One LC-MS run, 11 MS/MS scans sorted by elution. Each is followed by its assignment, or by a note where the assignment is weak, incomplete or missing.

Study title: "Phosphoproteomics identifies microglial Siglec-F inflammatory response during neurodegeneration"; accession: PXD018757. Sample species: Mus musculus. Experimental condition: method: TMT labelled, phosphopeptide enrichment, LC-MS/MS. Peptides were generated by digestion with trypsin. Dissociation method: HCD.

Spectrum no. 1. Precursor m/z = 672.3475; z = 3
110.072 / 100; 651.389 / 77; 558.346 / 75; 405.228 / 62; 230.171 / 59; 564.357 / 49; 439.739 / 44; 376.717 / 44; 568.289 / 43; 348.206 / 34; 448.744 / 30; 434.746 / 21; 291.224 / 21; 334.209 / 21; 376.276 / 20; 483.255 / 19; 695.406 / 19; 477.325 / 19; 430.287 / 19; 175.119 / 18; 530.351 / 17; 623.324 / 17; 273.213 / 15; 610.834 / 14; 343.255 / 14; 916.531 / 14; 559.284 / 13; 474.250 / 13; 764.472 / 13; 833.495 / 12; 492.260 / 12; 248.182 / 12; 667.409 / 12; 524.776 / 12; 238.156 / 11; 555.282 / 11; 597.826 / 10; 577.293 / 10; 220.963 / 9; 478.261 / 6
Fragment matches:
- y1 +K[TMT6plex], 376.276
- y2 +T, 477.325
- y3 +S, 564.357
- y4 +S, 651.389
- y5 +L, 764.472
- b1 +[TMT6plex]-I, 343.255
- b2 +S, 430.287
- b3 +Q, 558.346
- b4 +H, 695.406
- b4²⁺, 348.206
- b5²⁺ +G, 376.717
- b6²⁺ +G, 405.228
- b7²⁺ +S, 448.744
- b8²⁺ +S, 492.260
- y6-H3PO4, 833.495
- b7-H2O²⁺, 439.739
- b8-H2O²⁺, 483.255
- b10-H3PO4²⁺, 577.293
- a3, 530.351
- a4, 667.409
- Imm-H, 110.072
- intact tag, 230.171
Ranking: {"[TMT6plex]-ISQHGGSSTS[Phospho]LSSTK[TMT6plex]": "likely, 65%", "[TMT6plex]-ISQHGGSS[Phospho]TSLSSTK[TMT6plex]": "long shot, 15%", "[TMT6plex]-ISQHGGS[Phospho]STSLSSTK[TMT6plex]": "long shot, 10%", "[TMT6plex]-ISQHGGSST[Phospho]SLSSTK[TMT6plex]": "long shot, 5%"}

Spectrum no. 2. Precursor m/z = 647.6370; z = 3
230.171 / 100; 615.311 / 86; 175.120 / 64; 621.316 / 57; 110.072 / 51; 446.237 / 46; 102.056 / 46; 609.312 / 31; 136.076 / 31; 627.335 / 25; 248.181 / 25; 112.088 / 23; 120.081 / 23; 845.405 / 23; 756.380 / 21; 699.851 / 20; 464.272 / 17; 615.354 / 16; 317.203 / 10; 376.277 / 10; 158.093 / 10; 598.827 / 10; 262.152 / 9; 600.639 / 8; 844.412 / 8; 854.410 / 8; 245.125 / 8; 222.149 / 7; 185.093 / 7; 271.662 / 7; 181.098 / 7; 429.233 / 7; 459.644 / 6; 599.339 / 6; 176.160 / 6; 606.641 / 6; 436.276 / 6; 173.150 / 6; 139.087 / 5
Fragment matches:
- y1 +R, 175.120
- y2 +S, 262.152
- y4 +PS, 446.237
- b1 +[TMT6plex]-S, 317.203
- b2 +F, 464.272
- b3 +Y, 627.335
- b4 +E, 756.380
- y1-NH3, 158.093
- y2-NH3, 245.125
- y8-H3PO4²⁺, 429.233
- a2, 436.276
- a3, 599.339
- Imm-E, 102.056
- Imm-R-NH3, 112.088
- Imm-F, 120.081
- Imm-Y, 136.076
- intact tag, 230.171
Ranking: {"[TMT6plex]-SFYETETART[Phospho]PSSR": "very likely, 85%", "[TMT6plex]-SFYETET[Phospho]ARTPSSR": "long shot, 10%"}

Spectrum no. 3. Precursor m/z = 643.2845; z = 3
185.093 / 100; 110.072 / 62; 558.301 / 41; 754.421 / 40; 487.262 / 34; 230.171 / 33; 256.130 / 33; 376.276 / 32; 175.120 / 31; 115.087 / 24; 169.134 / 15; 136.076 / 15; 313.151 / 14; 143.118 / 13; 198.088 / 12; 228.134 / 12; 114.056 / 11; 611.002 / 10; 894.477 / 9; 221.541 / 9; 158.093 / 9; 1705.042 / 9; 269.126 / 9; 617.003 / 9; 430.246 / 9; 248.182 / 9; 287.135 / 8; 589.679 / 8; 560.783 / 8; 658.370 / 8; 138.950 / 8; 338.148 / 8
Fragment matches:
- y1 +R, 175.120
- y4 +PTG, 430.246
- y5 +G, 487.262
- y6 +A, 558.301
- y8 +PV, 754.421
- b1 +[Acetyl]-A, 114.056
- b2 +A, 185.093
- b3 +A, 256.130
- b4 +G, 313.151
- y1-NH3, 158.093
- y10-H3PO4, 894.477
- a3, 228.134
- int(AAGS), 287.135
Ranking: {"[Acetyl]-AAAGSAAVS[Phospho]GAGT[Phospho]PVAGPTGR": "likely, 70%", "[Acetyl]-AAAGS[Phospho]AAVSGAGT[Phospho]PVAGPTGR": "long shot, 25%"}

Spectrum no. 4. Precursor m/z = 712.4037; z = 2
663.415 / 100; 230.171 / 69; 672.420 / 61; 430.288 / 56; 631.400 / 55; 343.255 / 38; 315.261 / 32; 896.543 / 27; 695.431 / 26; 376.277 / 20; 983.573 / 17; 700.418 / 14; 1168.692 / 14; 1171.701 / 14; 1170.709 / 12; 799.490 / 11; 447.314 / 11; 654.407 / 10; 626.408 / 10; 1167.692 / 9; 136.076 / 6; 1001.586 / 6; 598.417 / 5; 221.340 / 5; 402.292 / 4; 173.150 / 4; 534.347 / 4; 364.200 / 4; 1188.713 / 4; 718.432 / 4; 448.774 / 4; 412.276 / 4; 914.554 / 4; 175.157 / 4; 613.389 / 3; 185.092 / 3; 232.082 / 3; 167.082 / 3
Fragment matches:
- y1 +K[TMT6plex], 376.277
- y2 +A, 447.314
- y3 +S, 534.347
- y4 +P, 631.400
- b1 +[TMT6plex]-L, 343.255
- b2 +S, 430.288
- b4 +PV, 626.408
- y4-H2O, 613.389
- y5-H3PO4, 700.418
- y6-H3PO4, 799.490
- y7-H3PO4, 896.543
- y7-H3PO4²⁺, 448.774
- y8-H3PO4, 983.573
- b2-H2O, 412.276
- b5-H3PO4, 695.431
- a1, 315.261
- a2, 402.292
- a4, 598.417
- prec-H3PO4²⁺, 663.415
- int(SP-H2O), 167.082
- int(SP), 185.092
- intact tag, 230.171
Ranking: {"[TMT6plex]-LSPVS[Phospho]PSAK[TMT6plex]": "near certain, 99%"}

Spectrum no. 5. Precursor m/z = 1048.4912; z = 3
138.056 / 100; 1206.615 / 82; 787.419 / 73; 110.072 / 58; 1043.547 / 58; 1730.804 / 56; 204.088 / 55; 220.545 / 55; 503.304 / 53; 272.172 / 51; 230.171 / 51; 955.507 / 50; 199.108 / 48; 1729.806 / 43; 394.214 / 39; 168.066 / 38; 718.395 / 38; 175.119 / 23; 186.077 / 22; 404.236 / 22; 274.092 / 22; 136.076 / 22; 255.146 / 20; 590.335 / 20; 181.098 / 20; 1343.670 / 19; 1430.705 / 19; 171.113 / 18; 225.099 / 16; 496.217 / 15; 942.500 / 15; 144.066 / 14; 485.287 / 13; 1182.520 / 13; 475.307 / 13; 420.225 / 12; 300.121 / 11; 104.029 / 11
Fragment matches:
- y1 +R, 175.119
- y2 +P, 272.172
- y4 +NV, 485.287
- y8, 942.500
- y9 +T, 1043.547
- y10 +Y, 1206.615
- y11 +H, 1343.670
- y12 +S, 1430.705
- y15 +PSD, 1729.806
- b2 +[TMT6plex]-SS, 404.236
- b3 +V, 503.304
- b4 +S, 590.335
- b5 +Q, 718.395
- y2-NH3, 255.146
- b6-H3PO4, 787.419
- b8-H3PO4, 955.507
- a3, 475.307
- int(PT-CO), 171.113
- int(PT-H2O), 181.098
- int(PT), 199.108
- int(SH), 225.099
- int(PSD), 300.121
- Imm-H, 110.072
- Imm-Y, 136.076
- intact tag, 230.171
- y15 13C, 1730.804
Ranking: {"[TMT6plex]-SSVSQS[Phospho]PAPTYPSDSHYTSLEQNVPR": "near certain, 99%"}

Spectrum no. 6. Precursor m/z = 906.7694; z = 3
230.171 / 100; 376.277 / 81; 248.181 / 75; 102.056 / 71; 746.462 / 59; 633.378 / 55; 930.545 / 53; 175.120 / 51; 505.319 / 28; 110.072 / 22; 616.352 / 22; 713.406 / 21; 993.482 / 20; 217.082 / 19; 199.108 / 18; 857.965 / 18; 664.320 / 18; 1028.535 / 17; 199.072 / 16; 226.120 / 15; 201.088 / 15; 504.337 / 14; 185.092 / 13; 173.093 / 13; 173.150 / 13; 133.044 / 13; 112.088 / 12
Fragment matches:
- y1 +K[TMT6plex], 376.277
- y2 +E, 505.319
- y3 +Q, 633.378
- y4 +L, 746.462
- y6 +PS, 930.545
- b4, 664.320
- b7 +LSE, 993.482
- y3-NH3, 616.352
- b5-CH4SO, 713.406
- Imm-E, 102.056
- intact tag, 230.171
Ranking: {"[TMT6plex]-M[Oxidation]EASLSEVS[Phospho]EAGASNPSLQEK[TMT6plex]": "toss-up, 45%", "[TMT6plex]-M[Oxidation]EASLSEVSEAGAS[Phospho]NPSLQEK[TMT6plex]": "long shot, 35%", "[TMT6plex]-M[Oxidation]EASLS[Phospho]EVSEAGASNPSLQEK[TMT6plex]": "long shot, 10%"}

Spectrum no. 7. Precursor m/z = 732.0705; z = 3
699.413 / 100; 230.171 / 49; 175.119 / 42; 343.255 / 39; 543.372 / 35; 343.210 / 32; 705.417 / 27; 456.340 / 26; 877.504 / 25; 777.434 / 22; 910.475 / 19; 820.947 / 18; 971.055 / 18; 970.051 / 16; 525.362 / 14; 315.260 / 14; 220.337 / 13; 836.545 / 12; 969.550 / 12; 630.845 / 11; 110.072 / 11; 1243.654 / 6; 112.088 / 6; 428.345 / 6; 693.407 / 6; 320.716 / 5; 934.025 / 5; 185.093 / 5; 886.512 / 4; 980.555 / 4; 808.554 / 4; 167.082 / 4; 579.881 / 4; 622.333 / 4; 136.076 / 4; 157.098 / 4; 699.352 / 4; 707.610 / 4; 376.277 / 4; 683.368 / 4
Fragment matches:
- y1 +R, 175.119
- y3 +PA, 343.210
- b1 +[TMT6plex]-L, 343.255
- b2 +I, 456.340
- b3 +S, 543.372
- b6 +PPV, 836.545
- y9-H3PO4, 910.475
- y12-H3PO4²⁺, 630.845
- y15-H3PO4²⁺, 777.434
- y16-H3PO4²⁺, 820.947
- b3-H2O, 525.362
- a1, 315.260
- a2, 428.345
- a6, 808.554
- prec-H3PO4³⁺, 699.413
- int(SP-CO), 157.098
- int(SP-H2O), 167.082
- int(SP), 185.093
- Imm-R-NH3, 112.088
- intact tag, 230.171
Ranking: {"[TMT6plex]-LISPPVPPRPTQTAS[Phospho]PAR": "likely, 65%", "[TMT6plex]-LISPPVPPRPTQT[Phospho]ASPAR": "long shot, 15%", "[TMT6plex]-LISPPVPPRPT[Phospho]QTASPAR": "long shot, 10%"}

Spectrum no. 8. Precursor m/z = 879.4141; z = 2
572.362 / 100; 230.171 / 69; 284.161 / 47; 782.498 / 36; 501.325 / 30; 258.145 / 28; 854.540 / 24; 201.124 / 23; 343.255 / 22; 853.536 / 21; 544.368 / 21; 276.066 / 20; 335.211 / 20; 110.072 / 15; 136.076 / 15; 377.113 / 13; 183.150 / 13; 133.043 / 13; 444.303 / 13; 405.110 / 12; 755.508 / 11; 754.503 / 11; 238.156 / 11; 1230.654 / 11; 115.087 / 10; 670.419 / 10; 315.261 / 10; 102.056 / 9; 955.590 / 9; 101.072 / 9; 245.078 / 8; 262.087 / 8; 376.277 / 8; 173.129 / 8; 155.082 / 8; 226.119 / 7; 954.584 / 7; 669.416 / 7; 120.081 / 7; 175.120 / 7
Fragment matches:
- b1 +[TMT6plex]-L, 343.255
- b2 +T, 444.303
- b3 +G, 501.325
- b4 +A, 572.362
- b5 +P, 669.416
- b6 +L, 782.498
- b7 +A, 853.536
- b8 +T, 954.584
- y2-H3PO4, 201.124
- a1, 315.261
- a4, 544.368
- a6, 754.503
- int(GAP), 226.119
- int(TC[Carbamidomethyl]D), 377.113
- int(C[Carbamidomethyl]DE), 405.110
- Imm-E, 102.056
- Imm-C(cam), 133.043
- intact tag, 230.171
Ranking: {"[TMT6plex]-LTGAPLATC[Carbamidomethyl]DETS[Phospho]I": "likely, 75%", "[TMT6plex]-LTGAPLATC[Carbamidomethyl]DET[Phospho]SI": "long shot, 20%"}

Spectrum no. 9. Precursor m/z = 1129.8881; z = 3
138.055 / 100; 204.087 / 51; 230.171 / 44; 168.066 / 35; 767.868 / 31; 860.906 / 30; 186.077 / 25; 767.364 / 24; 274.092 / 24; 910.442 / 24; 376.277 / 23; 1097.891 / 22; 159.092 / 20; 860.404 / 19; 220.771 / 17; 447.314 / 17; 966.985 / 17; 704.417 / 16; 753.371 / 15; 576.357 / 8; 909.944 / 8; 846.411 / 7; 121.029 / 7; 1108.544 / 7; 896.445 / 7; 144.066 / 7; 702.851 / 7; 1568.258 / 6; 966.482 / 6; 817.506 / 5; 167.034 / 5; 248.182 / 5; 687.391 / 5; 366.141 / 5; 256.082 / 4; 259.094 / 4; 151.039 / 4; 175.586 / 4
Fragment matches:
- y1 +K[TMT6plex], 376.277
- y2 +A, 447.314
- y3 +E, 576.357
- y4 +Q, 704.417
- y5 +I, 817.506
- b10²⁺, 702.851
- b11²⁺ +E, 767.364
- b12²⁺ +W, 860.404
- b13²⁺ +V, 909.944
- b14²⁺ +I, 966.482
- y4-NH3, 687.391
- Imm-W, 159.092
- intact tag, 230.171
- b11²⁺ 13C, 767.868
- b12²⁺ 13C, 860.906
Ranking: {"[TMT6plex]-SSQSERELEEEWVIVS[Phospho]DEEIQEAK[TMT6plex]": "very likely, 90%"}

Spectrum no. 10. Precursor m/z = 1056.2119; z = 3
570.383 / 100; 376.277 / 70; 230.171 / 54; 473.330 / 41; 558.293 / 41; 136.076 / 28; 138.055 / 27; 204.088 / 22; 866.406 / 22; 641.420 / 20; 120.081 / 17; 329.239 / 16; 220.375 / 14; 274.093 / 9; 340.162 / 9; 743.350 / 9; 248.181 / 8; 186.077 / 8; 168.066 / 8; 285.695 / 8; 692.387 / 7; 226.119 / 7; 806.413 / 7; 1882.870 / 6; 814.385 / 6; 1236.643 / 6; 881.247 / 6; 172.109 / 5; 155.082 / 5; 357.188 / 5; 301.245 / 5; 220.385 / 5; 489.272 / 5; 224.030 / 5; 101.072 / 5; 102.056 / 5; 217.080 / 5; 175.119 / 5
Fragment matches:
- y1 +K[TMT6plex], 376.277
- y2 +P, 473.330
- y3 +P, 570.383
- y3²⁺, 285.695
- y4 +A, 641.420
- y13²⁺, 692.387
- b1 +[TMT6plex]-V, 329.239
- b2 +C[Carbamidomethyl], 489.272
- b5 +S[Phospho]PI, 866.406
- b3-H3PO4, 558.293
- a1, 301.245
- int(PG), 155.082
- int(GAP), 226.119
- int(PGAGG), 340.162
- Imm-Q, 101.072
- Imm-F, 120.081
- Imm-Y, 136.076
- intact tag, 230.171
Ranking: {"[TMT6plex]-VC[Carbamidomethyl]S[Phospho]PIISGLYQGAGAPGAGGFGAQAPPK[TMT6plex]": "very likely, 90%"}

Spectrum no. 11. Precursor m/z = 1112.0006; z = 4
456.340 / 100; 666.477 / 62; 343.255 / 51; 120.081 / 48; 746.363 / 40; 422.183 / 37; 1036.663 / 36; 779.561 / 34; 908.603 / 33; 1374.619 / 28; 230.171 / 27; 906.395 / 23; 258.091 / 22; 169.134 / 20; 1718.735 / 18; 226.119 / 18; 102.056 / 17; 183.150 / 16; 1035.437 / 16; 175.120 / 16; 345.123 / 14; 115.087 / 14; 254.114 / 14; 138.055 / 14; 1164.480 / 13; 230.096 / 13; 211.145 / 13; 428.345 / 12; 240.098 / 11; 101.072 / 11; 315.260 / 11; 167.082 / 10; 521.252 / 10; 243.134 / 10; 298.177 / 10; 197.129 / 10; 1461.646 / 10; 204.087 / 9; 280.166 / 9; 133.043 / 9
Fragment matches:
- y1 +R, 175.120
- y3 +SC[Carbamidomethyl], 422.183
- y4 +V, 521.252
- y6 +PQ, 746.363
- y7 +C[Carbamidomethyl], 906.395
- y8 +E, 1035.437
- y9 +E, 1164.480
- y11 +PL, 1374.619
- y12 +S, 1461.646
- y14 +PC[Carbamidomethyl], 1718.735
- b1 +[TMT6plex]-L, 343.255
- b2 +I, 456.340
- b4 +PL, 666.477
- b5 +L, 779.561
- b6 +E, 908.603
- b7 +Q, 1036.663
- a1, 315.260
- a2, 428.345
- int(PV-CO), 169.134
- int(IP-CO), 183.150
- int(PV), 197.129
- int(IP), 211.145
- int(QP), 226.119
- int(PC[Carbamidomethyl]-CO), 230.096
- int(LE), 243.134
- int(PC[Carbamidomethyl]), 258.091
- int(PVT-H2O), 280.166
- int(PVT), 298.177
- int(PC[Carbamidomethyl]S), 345.123
- Imm-Q, 101.072
- Imm-E, 102.056
- Imm-F, 120.081
- Imm-C(cam), 133.043
- intact tag, 230.171
Ranking: {"[TMT6plex]-LIPLLEQPVTEDDS[Phospho]EEEFFDAPC[Carbamidomethyl]SPLEEC[Carbamidomethyl]PQVSC[Carbamidomethyl]R": "toss-up, 50%", "[TMT6plex]-LIPLLEQPVT[Phospho]EDDSEEEFFDAPC[Carbamidomethyl]SPLEEC[Carbamidomethyl]PQVSC[Carbamidomethyl]R": "toss-up, 40%"}